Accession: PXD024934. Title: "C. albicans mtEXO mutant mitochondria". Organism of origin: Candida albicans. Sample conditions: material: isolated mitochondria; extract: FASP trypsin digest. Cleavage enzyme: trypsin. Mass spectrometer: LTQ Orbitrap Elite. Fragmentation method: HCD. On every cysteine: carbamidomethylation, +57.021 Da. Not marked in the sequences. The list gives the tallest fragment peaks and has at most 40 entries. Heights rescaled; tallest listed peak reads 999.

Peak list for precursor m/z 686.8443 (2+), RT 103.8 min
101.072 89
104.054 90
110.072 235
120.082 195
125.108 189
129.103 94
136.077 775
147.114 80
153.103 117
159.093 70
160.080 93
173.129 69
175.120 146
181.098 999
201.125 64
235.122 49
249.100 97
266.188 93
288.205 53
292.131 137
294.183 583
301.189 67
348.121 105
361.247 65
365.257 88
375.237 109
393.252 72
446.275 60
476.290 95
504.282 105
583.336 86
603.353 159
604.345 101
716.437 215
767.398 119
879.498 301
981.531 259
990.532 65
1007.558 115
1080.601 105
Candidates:
- DSYQYLVESIR (0.99)
Modifications: none | Share of listed intensity explained: 34% | Protein match: 2-methoxy-6-polyprenyl-1,4-benzoquinol methylase, mitochondrial (COQ5, Q59ZE2) | Position in protein: 256-266 | Organism: Candida albicans | Neutral mass: 1371.674 Da | Residues whose order the peaks leave open: D1-Y3
Annotation: Imm-Q at 101.072 | Imm-Y at 136.077 | y1 at 175.120 | y2 at 288.205 | b3-H2O at 348.121 | y3 at 375.237 | y4 at 504.282 | y5 at 603.353 | y6 at 716.437 | y7 at 879.498 | y8-NH3 at 990.532 | y8 at 1007.558